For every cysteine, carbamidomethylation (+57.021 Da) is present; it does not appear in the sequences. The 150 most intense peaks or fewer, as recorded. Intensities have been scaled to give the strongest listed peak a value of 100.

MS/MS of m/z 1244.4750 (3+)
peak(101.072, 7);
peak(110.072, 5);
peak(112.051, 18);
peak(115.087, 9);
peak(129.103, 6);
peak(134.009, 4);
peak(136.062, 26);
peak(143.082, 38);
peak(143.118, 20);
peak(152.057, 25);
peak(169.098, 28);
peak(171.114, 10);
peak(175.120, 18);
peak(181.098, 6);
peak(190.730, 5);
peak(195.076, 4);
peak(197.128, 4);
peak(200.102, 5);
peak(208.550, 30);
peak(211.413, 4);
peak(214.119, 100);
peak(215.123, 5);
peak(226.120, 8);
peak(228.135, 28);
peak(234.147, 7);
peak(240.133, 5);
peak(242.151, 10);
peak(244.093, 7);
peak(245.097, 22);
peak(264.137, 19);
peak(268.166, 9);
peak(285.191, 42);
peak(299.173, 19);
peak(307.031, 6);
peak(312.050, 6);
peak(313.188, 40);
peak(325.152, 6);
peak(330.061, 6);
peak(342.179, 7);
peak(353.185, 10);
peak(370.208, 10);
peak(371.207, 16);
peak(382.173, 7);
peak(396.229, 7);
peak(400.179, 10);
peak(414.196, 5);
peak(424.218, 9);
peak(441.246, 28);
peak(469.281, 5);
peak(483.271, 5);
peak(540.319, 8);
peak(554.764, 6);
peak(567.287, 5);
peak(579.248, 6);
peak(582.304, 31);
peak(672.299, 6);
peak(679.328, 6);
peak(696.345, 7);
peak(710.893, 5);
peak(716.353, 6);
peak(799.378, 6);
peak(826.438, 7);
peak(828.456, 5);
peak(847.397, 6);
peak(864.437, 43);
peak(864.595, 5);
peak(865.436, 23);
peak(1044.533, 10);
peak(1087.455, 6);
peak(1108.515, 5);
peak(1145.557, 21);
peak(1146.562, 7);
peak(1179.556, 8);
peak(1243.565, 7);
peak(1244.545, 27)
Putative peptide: AAAVQVGDLPPS(+79.97)DS(+79.97)EES(+79.97)EDDANDAPM(+15.99)PANPNHSK
Confidence: possible, 60%
Alternatives: none
Neutral mass: 3730.403 Da
Explained peaks:
m/z 101.07: Q immonium
m/z 110.07: H immonium
m/z 115.09: a2
m/z 129.10: y1-H2O
m/z 143.08: b2
m/z 214.12: b3
m/z 215.12: b3 isotope
m/z 234.15: y2
m/z 242.15: int AAV
m/z 285.19: a4
m/z 299.17: int AVQ
m/z 313.19: b4
m/z 370.21: int AAVQ
m/z 371.21: y3
m/z 424.22: b5-NH3
m/z 441.25: b5
m/z 540.32: b6
m/z 554.76: y10²⁺
m/z 582.30: y5
m/z 679.33: y6-NH3
m/z 696.35: y6
m/z 847.40: y8-NH3
m/z 864.44: y8
m/z 865.44: y8 isotope
m/z 1044.53: y10-CH4SO
m/z 1108.52: y10
m/z 1179.56: y11

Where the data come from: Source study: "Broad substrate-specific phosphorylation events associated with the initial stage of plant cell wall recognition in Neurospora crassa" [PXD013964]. The origin of the sample is Neurospora crassa. Cleavage enzyme: trypsin. Spectrometer: Q Exactive.